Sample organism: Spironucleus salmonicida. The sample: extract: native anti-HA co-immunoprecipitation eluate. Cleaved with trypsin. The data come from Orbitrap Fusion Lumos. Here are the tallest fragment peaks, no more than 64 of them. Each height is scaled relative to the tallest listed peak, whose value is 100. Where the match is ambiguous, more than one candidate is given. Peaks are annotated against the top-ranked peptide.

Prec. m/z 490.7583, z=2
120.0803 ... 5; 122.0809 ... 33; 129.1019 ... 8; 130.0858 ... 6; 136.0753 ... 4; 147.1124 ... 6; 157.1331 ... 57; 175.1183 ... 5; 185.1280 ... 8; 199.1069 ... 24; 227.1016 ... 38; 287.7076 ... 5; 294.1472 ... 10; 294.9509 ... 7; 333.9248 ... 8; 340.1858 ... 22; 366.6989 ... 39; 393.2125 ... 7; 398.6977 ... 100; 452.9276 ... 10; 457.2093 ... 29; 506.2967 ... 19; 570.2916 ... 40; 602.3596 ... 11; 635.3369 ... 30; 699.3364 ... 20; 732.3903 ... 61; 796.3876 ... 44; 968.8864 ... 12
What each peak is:
147.1124: y1
294.1472: y2
457.2093: y3
570.2916: y4
699.3364: y5
796.3876: y6
398.6977: y6 2+
185.1280: b2
129.1019: y1-H2O
130.0858: y1-NH3
635.3369: y5-CH4SO
732.3903: y6-CH4SO
366.6989: y6-CH4SO 2+
393.2125: b4-H2O
506.2967: b5-H2O
157.1331: a2
199.1069: int PE-CO
227.1016: int PE
340.1858: int IPE
136.0753: immonium Y
Sequence: AIPEIYM[Oxidation]K (confidence 0.99)
Modified residues: oxidation on M7; Chemical formula: C45H73N9O13S; Calculated mass: 979.5049 Da; Error: -2.9 ppm; Explained intensity: 86%; Protein's organism: Spironucleus salmonicida; Observed mass: 979.502 Da